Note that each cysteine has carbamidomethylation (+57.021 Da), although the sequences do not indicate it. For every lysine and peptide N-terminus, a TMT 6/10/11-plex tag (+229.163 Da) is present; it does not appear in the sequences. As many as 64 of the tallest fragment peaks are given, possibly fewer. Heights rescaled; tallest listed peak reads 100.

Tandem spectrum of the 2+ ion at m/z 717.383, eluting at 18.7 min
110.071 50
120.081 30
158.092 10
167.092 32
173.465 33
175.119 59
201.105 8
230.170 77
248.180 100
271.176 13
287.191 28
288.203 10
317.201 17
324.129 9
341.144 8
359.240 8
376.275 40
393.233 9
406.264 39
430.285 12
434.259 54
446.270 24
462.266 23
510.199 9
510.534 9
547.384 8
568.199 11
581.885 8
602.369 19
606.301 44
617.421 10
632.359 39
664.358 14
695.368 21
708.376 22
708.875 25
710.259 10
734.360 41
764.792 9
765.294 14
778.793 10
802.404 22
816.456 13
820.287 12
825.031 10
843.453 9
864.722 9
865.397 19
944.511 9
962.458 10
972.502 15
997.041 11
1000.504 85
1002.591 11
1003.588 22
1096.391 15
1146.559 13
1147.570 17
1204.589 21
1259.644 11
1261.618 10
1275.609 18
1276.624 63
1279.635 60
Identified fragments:
| m/z | ion |
|---|---|
| 175.12 | y1 +R |
| 288.20 | y2 +L |
| 462.27 | y4 +SS |
| 802.40 | y7 +PNE |
| 1000.50 | y9 +PT |
| 1147.57 | y10 +F |
| 287.19 | b1 +G |
| 434.26 | b2 +F |
| 632.36 | b4 +PT |
| 843.45 | b6 +PN |
| 972.50 | b7 +E |
| 1146.56 | b9 +SS |
| 1259.64 | b10 +L |
| 158.09 | y1-NH3 |
| 271.18 | y2-NH3 |
| 406.26 | a2 |
| 708.38 | p-H2O(2+) |
| 708.88 | p-NH3(2+) |
| 341.14 | int(PNE) |
| 120.08 | F immonium |
| 230.17 | cleaved tag |
Peptide call: GFPTPNESSLR, 99%
Mods: only the fixed ones
Explained intensity: 41%
Backbone bonds with an ion: 7 of 10
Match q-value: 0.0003
Protein match: Putative transcription factor (CTHT_0051900, G0SDI4)
Position in protein: 215-225
Species: Chaetomium thermophilum

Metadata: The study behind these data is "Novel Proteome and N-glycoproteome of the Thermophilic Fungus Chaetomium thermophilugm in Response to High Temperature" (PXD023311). The material is from Thermochaetoides thermophila. Sample details: strain: CGMCC 3.17990; material: mycelium; medium: CCM medium; time: 3 days growth; temperature: 30, 50 and 55 °C mixed in one TMT set; fraction: 6. The protein sample was treated with trypsin for digestion. The instrument was Q Exactive Plus, and the fragmentation method was HCD.